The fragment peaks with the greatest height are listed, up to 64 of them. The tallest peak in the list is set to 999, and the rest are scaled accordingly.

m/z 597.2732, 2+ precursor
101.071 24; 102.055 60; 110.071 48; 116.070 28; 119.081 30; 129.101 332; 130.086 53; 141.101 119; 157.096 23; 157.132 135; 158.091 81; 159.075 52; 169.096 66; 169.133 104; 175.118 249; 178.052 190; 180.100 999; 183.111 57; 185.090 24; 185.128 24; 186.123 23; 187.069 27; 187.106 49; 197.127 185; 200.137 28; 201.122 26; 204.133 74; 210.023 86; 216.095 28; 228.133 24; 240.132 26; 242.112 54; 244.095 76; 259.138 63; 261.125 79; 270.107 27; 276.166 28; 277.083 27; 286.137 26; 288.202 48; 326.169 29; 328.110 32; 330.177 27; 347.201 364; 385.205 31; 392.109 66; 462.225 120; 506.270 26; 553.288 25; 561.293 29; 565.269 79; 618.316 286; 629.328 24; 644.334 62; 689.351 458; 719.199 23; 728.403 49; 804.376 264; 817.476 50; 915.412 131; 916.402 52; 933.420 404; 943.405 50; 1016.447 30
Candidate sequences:
#1 LM[Oxidation]EDAGVDATR | 99%
Chemical formula: C47H80N14O20S | Monoisotopic mass: 1192.5394 Da | Error: -6.3 ppm | Cleavages seen: 9 of 10 | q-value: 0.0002 | Measured neutral mass: 1192.532 Da
Marked peaks: 102.055 imm E, 129.101 internal GV-28, 157.096 internal GV, 158.091 y1-17, 159.075 internal DA-28, 175.118 y1, 187.069 internal DA, 197.127 b2-64, 228.133 internal AGV, 259.138 y2-17, 261.125 b2, 276.166 y2, 277.083 internal M[Oxidation]E, 286.137 internal VDA, 326.169 b3-64, 330.177 y3-17, 347.201 y3, 392.109 internal M[Oxidation]ED, 462.225 y4, 561.293 y5, 565.269 prec-64(2+), 618.316 y6, 689.351 y7, 804.376 y8, 915.412 y9-18, 916.402 y9-17, 933.420 y9

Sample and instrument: Species: Streptomyces coelicolor A3(2). Recorded for this sample: strain: A3(2); material: 70S ribosome fraction; genotype: wild type; treatment: untreated. The enzyme used for digestion was trypsin. Mass spectrometer: Q Exactive. Fragmentation method: HCD.